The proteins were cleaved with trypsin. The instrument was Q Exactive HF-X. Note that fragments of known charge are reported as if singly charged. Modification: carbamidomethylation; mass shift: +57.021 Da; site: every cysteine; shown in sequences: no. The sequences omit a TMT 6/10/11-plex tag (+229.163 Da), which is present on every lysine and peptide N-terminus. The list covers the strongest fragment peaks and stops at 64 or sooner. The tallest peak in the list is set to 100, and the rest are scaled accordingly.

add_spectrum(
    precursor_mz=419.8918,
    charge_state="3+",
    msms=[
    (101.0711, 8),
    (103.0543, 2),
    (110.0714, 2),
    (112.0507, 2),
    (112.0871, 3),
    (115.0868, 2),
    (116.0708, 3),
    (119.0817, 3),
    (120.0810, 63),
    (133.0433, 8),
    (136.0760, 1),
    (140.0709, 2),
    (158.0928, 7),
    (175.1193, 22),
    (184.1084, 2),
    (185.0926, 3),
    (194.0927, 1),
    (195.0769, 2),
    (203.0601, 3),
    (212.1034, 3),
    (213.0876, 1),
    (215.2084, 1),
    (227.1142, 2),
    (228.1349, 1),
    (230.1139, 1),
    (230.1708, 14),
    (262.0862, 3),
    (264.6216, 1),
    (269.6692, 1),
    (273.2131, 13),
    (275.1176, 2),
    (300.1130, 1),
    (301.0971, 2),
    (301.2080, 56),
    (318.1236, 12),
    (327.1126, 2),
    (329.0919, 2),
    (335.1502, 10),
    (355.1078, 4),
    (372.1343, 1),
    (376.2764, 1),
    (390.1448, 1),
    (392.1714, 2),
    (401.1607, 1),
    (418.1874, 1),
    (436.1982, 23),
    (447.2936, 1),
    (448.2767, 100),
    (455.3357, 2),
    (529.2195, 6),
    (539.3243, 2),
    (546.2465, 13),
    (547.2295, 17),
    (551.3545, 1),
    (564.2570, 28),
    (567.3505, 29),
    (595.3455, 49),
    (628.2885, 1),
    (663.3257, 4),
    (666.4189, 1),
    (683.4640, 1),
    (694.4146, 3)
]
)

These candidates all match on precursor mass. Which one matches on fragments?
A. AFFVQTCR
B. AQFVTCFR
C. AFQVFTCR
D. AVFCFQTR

Answer: A

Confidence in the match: 99%
Ion assignments:
immonium Q: 101.0711
immonium R-NH3: 112.0871
immonium F: 120.0810
immonium C(cam): 133.0433
y1-NH3: 158.0928
y1: 175.1193
int(QT-H2O): 212.1034
int(VQ): 228.1349
int(QT): 230.1139
whole tag: 230.1708
int(TC): 262.0862
a1: 273.2131
b1: 301.2080
y2-NH3: 318.1236
y2: 335.1502
int(QTC-H2O): 372.1343
int(QTC): 390.1448
y3-H2O: 418.1874
y3: 436.1982
b2: 448.2767
y4-H2O: 546.2465
y4-NH3: 547.2295
y4: 564.2570
a3: 567.3505
b3: 595.3455
y5: 663.3257
a4: 666.4189
b4: 694.4146